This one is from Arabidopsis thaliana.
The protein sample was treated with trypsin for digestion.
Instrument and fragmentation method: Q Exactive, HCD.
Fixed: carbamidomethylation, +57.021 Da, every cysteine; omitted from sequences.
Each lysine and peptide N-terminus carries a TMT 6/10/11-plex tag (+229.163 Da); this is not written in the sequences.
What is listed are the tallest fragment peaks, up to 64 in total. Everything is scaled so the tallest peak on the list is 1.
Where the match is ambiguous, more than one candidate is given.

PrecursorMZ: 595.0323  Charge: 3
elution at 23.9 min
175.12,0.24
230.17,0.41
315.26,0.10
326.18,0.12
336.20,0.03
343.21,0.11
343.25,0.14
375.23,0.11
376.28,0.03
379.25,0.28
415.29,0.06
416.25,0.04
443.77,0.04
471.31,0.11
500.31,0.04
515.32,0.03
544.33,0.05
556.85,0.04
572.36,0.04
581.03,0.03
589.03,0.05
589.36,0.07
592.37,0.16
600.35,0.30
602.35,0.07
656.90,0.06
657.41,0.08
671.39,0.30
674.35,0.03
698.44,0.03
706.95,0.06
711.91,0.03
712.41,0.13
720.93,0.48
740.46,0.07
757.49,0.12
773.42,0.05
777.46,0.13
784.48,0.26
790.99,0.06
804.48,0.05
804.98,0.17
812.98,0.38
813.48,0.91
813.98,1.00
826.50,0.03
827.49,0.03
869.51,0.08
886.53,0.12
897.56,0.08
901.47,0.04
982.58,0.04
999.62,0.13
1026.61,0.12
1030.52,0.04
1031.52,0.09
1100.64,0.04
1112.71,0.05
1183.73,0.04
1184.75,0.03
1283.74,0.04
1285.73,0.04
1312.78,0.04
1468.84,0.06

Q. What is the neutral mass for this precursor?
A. Multiplying (m/z − 1.00728) by 3 gives a neutral mass of 1782.075 Da.

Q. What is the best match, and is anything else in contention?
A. IQEALLEGKPAR, probability 99%

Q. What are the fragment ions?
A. 175.12 = y1; 230.17 = tag ion; 315.26 = a1; 326.18 = y3-NH3; 343.21 = y3; 343.25 = b1; 379.25 = y5 2+; 415.29 = int. GK; 443.77 = y6 2+; 471.31 = b2; 500.31 = y7 2+; 544.33 = int. EGK; 556.85 = y8 2+; 572.36 = a3; 589.03 = precursor-H2O 3+; 589.36 = precursor-NH3 3+; 592.37 = y9 2+; 600.35 = b3; 656.90 = y10 2+; 671.39 = b4; 711.91 = y11-H2O 2+; 712.41 = y11-NH3 2+; 740.46 = y5-NH3; 757.49 = y5; 784.48 = b5; 869.51 = y6-NH3; 886.53 = y6; 897.56 = b6; 982.58 = y7-NH3; 999.62 = y7; 1026.61 = b7; 1112.71 = y8; 1183.73 = y9; 1312.78 = y10

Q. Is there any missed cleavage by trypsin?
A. Count: 0.

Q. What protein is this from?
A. Obg-like ATPase 1 (ENGD-2, F4I3J0), residues 223 to 234; number of other genes with the same peptide: 1.

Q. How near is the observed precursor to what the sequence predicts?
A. The m/z calculates to 595.0329, so the error is -1.0 ppm.

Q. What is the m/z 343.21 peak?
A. The ion at m/z 343.21 is y3, corresponding to the last 3 residues (PAR), charge 1+.